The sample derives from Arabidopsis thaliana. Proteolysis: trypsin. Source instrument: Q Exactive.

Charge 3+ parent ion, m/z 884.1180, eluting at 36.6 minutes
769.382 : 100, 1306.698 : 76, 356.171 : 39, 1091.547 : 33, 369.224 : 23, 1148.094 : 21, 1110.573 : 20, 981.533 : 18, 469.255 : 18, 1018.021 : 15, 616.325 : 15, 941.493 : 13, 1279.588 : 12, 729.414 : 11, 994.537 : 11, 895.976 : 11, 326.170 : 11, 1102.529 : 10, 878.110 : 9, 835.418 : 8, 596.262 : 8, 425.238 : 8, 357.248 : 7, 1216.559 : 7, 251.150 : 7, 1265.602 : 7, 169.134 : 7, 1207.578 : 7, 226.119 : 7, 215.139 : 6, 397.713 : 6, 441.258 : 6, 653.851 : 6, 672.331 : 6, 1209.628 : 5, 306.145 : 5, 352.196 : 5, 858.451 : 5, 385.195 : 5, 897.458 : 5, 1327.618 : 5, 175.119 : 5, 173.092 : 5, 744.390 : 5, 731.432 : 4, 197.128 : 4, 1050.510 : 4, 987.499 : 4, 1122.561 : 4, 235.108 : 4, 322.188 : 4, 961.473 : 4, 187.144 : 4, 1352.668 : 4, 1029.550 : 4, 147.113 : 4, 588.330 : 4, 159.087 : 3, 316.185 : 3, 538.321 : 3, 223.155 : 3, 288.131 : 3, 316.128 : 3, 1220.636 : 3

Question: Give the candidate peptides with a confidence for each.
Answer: FAHLFLEEDNKPVEVLPSSEPPR
P(correct): 0.99
Lower-ranked matches: nothing close

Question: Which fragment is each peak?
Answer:
ion	m/z
int(PV-28)	169.134
y1	175.119
int(PV)	197.128
int(HL-28)	223.155
int(HL)	251.150
int(AHL)	322.188
int(PVE)	326.170
y3-17	352.196
b3	356.171
y3	369.224
y7^2+	385.195
int(PVEV)	425.238
a4	441.258
b4	469.255
int(PVEVL)	538.321
a5	588.330
b5	616.325
y12^2+	653.851
y6	672.331
b6	729.414
y7	769.382
b14^2+	835.418
b7	858.451
p-18^3+	878.110
b16^2+	941.493
y17^2+	961.473
y9	981.533
b8	987.499
y18^2+	1018.021
y19^2+	1091.547
b9	1102.529
y10	1110.573
y20^2+	1148.094
b10	1216.559
y12	1306.698
b11-17	1327.618

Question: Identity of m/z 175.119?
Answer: The signal at m/z 175.119 is annotated y1: the last residue (R), charge 1+.